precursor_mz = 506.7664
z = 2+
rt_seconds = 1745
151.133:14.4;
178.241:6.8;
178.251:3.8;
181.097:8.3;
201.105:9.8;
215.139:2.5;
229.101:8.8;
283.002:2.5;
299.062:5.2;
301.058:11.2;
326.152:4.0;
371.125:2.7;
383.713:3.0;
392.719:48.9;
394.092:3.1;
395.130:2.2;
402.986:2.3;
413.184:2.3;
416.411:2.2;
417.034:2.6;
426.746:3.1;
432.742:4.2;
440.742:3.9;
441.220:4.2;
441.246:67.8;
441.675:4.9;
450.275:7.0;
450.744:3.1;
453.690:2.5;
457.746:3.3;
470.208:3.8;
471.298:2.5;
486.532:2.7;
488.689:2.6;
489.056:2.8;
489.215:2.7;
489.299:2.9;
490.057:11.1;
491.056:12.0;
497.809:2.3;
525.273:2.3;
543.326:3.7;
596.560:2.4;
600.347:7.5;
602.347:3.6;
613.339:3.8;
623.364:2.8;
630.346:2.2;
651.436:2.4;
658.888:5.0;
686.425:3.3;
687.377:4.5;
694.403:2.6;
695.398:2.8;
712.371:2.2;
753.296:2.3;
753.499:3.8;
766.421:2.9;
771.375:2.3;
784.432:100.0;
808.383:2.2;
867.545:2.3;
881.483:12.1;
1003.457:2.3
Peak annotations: 201.105 (a_2) | 215.139 (y_2-H2O) | 229.101 (b_2) | 326.152 (b_3) | 383.713 (y_8-H2O 2+) | 392.719 (y_8 2+) | 413.184 (b_4) | 441.220 (b_9 2+) | 441.246 (y_9 2+) | 470.208 (b_5) | 543.326 (y_5) | 600.347 (y_6) | 687.377 (y_7) | 766.421 (y_8-H2O) | 784.432 (y_8) | 881.483 (y_9)
What it could be:
1. MPPSGPRGTL (very high, 99%)
Modifications: none | Mass error: +1.1 ppm | Intensity explained: 60% | Precursor neutral mass: 1011.518 Da | Residues whose order the peaks leave open: P6-T9

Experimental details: The origin of the sample is Homo sapiens. The peptides were not produced by a protease digestion step. Ions fragmented via CID.